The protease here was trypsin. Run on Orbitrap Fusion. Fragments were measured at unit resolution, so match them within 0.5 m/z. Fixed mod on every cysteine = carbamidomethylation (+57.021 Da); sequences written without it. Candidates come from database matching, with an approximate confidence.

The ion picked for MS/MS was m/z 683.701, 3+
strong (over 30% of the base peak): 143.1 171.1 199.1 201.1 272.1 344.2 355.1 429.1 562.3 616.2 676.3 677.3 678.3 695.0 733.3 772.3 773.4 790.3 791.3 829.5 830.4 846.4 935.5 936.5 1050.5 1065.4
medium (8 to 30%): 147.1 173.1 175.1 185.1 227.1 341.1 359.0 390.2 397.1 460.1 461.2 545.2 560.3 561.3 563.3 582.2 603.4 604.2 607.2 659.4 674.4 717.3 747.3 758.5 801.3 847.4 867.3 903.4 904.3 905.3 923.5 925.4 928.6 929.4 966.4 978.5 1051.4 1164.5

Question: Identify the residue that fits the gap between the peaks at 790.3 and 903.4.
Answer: The gap is 113.1, which matches leucine or isoleucine (L/I), residue mass 113.1.

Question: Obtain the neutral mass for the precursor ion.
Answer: The m/z less the proton mass (1.00728), all multiplied by 3, is 2048.081 Da.

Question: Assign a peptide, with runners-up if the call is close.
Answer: AVGIM(ox)KAAAVAFINNTASQR
Assignment confidence: secure

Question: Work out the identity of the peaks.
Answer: 143.1 [a2]; 171.1 [b2]; 175.1 [y1]; 341.1 [b4]; 344.2 [b7^2]; 390.2 [y3]; 461.2 [y4]; 545.2 [y5-NH3]; 561.3 [y10^2]; 562.3 [y5]; 659.4 [a7 or y6-NH3]; 676.3 [y6]; 717.3 [y14^2]; 758.5 [b8]; 790.3 [y7]; 829.5 [b9]; 830.4 [b9 iso1]; 903.4 [y8]; 928.6 [b10]; 929.4 [b19-NH3^2 or b19-H2O^2]; 1050.5 [y9]; 1051.4 [y9 iso1]

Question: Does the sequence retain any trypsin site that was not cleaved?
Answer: Total missed: 1 (after K6).